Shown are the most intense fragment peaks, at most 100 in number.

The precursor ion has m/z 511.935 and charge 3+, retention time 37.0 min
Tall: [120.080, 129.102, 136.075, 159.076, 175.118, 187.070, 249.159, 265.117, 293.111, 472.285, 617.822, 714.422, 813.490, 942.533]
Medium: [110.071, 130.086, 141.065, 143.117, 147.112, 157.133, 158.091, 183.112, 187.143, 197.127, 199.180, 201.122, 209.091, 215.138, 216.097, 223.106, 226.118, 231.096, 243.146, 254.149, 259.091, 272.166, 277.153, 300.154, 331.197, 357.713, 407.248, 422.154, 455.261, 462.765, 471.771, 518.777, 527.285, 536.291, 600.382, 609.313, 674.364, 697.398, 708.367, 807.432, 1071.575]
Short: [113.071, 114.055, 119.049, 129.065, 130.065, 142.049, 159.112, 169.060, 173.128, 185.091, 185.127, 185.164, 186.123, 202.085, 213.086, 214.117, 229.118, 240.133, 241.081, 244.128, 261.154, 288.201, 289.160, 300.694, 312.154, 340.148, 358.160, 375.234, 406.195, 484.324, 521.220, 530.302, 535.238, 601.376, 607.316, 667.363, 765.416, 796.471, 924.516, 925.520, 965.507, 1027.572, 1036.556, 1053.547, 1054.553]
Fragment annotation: y1 = 175.118 | y2 = 288.201 | y3 = 375.234 | y4 = 472.285 | y5 = 600.382 | y5 2+ = 300.694 | y6 = 714.422 | y6 2+ = 357.713 | y7 = 813.490 | y7 2+ = 407.248 | y8 = 942.533 | y8 2+ = 471.771 | y9 = 1071.575 | y9 2+ = 536.291 | y10 2+ = 617.822 | y11 2+ = 674.364 | b2 = 187.070 | b3 = 300.154 | y1-NH3 = 158.091 | y4-NH3 = 455.261 | y6-NH3 = 697.398 | y7-NH3 = 796.471 | y8-H2O = 924.516 | y8-H2O 2+ = 462.765 | y9-NH3 = 1054.553 | y9-H2O 2+ = 527.285 | y10-NH3 2+ = 609.313 | b2-H2O = 169.060 | a2 = 159.076 | int(AL-CO) = 157.133 | int(SL-CO) = 173.128 | int(SL-H2O) = 183.112 | int(PS) = 185.091 | int(AL) = 185.127 | int(VN-CO) = 186.123 | int(SL) = 201.122 | int(VN) = 214.117 | int(EV) = 229.118 | int(EE-CO) = 231.096 | int(EE-H2O) = 241.081 | int(NK) = 243.146 | int(LY-CO) = 249.159 | int(EE) = 259.091 | int(YE-CO) = 265.117 | int(LY) = 277.153 | int(YE) = 293.111 | int(EEV-H2O) = 340.148 | int(EEV) = 358.160 | int(LYE) = 406.195 | int(YEE) = 422.154 | int(YEEV) = 521.220 | int(LYEE) = 535.238 | Imm-Y = 136.075
Suggested sequence: DALYEEVNKPSLR (high)
Chemical formula: C67H108N18O23 | Backbone bonds with an ion: 11 of 12 | Organism: Phaeodactylum tricornutum | Residues whose order the peaks leave open: D1-A2

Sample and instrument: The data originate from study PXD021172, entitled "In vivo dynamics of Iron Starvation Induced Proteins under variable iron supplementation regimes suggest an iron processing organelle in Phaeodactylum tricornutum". Source species: Phaeodactylum tricornutum. The sample: material: cells. Protease for the digest: trypsin. The peptides were measured on Q Exactive Plus.